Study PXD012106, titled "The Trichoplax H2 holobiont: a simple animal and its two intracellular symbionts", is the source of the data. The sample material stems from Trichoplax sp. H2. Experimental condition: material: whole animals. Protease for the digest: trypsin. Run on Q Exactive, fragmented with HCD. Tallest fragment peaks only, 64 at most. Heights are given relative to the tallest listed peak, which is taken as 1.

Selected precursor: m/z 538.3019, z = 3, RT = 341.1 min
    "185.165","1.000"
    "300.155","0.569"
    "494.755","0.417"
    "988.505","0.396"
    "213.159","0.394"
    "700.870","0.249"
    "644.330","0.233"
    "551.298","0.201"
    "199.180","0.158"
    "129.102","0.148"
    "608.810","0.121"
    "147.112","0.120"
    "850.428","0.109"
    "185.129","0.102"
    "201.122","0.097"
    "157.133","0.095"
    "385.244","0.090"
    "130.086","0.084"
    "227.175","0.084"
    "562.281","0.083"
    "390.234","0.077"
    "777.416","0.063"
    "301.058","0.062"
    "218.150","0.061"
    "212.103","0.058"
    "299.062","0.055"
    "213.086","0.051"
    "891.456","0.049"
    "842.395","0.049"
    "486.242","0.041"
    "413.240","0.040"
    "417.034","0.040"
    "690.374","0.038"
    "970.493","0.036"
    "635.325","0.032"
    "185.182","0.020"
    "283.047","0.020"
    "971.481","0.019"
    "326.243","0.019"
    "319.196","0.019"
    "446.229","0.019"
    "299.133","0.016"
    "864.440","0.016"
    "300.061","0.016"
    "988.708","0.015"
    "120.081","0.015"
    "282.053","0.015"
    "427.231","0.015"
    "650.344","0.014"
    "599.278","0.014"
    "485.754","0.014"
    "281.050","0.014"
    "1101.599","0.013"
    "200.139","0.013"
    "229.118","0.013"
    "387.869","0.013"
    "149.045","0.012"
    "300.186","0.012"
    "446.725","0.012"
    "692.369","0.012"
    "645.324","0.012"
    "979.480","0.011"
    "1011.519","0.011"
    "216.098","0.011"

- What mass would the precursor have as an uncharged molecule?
  Evaluating 3 × (m/z − 1.00728) gives 1611.884 Da.

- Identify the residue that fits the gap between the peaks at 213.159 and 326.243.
  Gap 113.084: leucine or isoleucine (L/I), residue mass 113.084.

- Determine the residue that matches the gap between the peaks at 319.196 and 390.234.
  Subtraction gives 71.038, which matches the residue mass of alanine (A) (71.037).

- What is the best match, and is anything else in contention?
  VIIADLPNSKGDATAK, probability 99%

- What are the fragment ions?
  129.102 y1-H2O
130.086 y1-NH3
147.112 y1
157.133 internal-IA-CO
185.129 internal-IA
185.165 a2
199.180 internal-II-CO
200.139 y2-H2O
201.122 y2-NH3
212.103 internal-PN
213.159 b2
218.150 y2
227.175 internal-II
229.118 internal-DL
299.133 internal-PNS
300.155 internal-IAD
319.196 y3
326.243 b3
390.234 y4
413.240 internal-IIAD
427.231 internal-PNSK
446.229 y9^2
485.754 y10-H2O^2
486.242 y10-NH3^2
494.755 y10^2
551.298 y11^2
562.281 y6
599.278 internal-PNSKGD
608.810 y12^2
635.325 y13-H2O^2
644.330 y13^2
690.374 y7
700.870 y14^2
891.456 y9
970.493 y10-H2O
971.481 y10-NH3
988.505 y10

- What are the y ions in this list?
  y1, y2, y3, y4, y6, y7, y9, y10, y11, y12, y13 and y14.

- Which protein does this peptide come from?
  3-hydroxyacyl-CoA dehydrogenase type-2 (TRIADDRAFT_22420, B3RSU4, Trichoplax adhaerens), residues 33 to 48.